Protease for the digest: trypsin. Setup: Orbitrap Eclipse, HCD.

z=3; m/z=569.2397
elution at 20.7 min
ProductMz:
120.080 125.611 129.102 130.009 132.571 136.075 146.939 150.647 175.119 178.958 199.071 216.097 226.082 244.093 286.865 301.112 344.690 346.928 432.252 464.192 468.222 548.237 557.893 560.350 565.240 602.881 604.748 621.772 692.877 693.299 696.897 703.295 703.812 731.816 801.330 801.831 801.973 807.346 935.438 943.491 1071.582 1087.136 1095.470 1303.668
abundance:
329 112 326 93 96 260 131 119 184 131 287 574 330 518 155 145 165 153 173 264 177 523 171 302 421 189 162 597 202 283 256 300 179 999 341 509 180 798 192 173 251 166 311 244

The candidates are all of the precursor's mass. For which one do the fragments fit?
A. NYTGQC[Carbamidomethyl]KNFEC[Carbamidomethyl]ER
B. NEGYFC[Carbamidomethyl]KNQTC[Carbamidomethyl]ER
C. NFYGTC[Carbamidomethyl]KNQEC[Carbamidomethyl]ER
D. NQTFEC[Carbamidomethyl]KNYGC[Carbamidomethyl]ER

Choose B, NEGYFC[Carbamidomethyl]KNQTC[Carbamidomethyl]ER. Ion types: b and y; matched: 3 for A, 12 for B, 3 for C and 3 for D.

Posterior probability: 99%
Identified fragments: imm(F) 120.080 | imm(Y) 136.075 | y1 175.119 | a2 216.097 | b2-18 226.082 | b2 244.093 | b3 301.112 | y3 464.192 | y7^2+ 468.222 | y8^2+ 548.237 | y4 565.240 | y5 693.299 | y11^2+ 731.816 | y6 807.346 | y7 935.438 | y8 1095.470